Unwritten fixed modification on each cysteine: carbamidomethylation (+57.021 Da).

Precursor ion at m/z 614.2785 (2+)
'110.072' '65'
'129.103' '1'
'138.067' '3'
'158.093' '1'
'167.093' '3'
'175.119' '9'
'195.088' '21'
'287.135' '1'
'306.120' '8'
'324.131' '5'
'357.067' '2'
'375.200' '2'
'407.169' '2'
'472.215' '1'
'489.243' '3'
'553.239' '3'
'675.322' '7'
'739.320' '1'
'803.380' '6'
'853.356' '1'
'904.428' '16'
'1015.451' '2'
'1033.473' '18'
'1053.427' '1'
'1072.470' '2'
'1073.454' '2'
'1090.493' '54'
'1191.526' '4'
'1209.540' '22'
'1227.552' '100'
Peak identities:
| m/z | ion |
|---|---|
| 110.072 | H immonium |
| 158.093 | y1-NH3 |
| 167.093 | a2 |
| 175.119 | y1 |
| 195.088 | b2 |
| 287.135 | y2-NH3 |
| 306.120 | b3-H2O |
| 324.131 | b3 |
| 375.200 | y3 |
| 407.169 | b4-H2O |
| 472.215 | y4-NH3 |
| 489.243 | y4 |
| 553.239 | b5 |
| 675.322 | y5 |
| 739.320 | b6 |
| 803.380 | y6 |
| 853.356 | b7 |
| 904.428 | y7 |
| 1033.473 | y8 |
| 1090.493 | y9 |
| 1227.552 | parent |
Candidate peptides:
- HGETQWNAER (confidence 0.99)
Chemical formula: C51H74N18O18
Precursor error: -0.3 ppm
Share of listed intensity explained: 89%
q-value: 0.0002
Observed mass: 1226.542 Da
Residues the ladder does not order: A8-E9

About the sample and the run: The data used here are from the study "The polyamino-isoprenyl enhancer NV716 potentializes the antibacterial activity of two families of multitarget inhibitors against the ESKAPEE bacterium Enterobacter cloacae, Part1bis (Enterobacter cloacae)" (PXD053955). This one is from Enterobacter cloacae. Conditions of this sample: strain: ATCC 23355; material: cell lysate; extract: streptavidin enrichment of click-labelled proteins. Proteolysis was carried out with trypsin. Which instrument? Q Exactive Plus. Fragment peaks have been charge-reduced to 1+ wherever their charge could be determined.